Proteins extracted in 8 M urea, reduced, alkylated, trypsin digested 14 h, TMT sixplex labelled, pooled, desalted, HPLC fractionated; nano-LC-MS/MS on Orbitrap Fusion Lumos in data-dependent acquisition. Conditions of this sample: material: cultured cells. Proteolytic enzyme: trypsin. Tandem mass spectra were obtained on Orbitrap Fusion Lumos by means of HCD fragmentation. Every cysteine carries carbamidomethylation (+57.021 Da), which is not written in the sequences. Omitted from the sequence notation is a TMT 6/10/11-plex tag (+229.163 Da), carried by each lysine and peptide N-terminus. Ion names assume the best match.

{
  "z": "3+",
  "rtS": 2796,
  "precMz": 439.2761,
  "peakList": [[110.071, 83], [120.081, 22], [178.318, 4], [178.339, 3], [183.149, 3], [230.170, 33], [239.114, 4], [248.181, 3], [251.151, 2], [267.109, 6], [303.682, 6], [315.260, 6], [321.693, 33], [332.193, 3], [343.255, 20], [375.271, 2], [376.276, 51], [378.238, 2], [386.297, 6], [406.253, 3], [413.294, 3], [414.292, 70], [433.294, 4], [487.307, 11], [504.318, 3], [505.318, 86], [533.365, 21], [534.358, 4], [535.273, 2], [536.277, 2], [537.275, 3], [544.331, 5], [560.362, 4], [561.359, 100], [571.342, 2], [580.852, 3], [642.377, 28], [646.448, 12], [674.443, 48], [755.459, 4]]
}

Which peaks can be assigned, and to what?
110.071,Imm-H
120.081,Imm-F
230.170,whole tag
239.114,int(HE-CO)
251.151,int(LH)
267.109,int(HE)
315.260,a1
321.693,y3++
343.255,b1
376.276,y1
378.238,y4++
386.297,a2
406.253,b5++
414.292,b2
487.307,y2-H2O
505.318,y2
533.365,a3
561.359,b3
642.377,y3
646.448,a4
674.443,b4
755.459,y4

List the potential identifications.
1. LAFLHEK | high

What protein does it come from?
FAST kinase domain-containing protein 5, mitochondrial (FASTKD5, Q7L8L6), residues 752 to 758.

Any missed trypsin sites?
No missed cleavages.

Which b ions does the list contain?
b1, b2, b3, b4 and b5.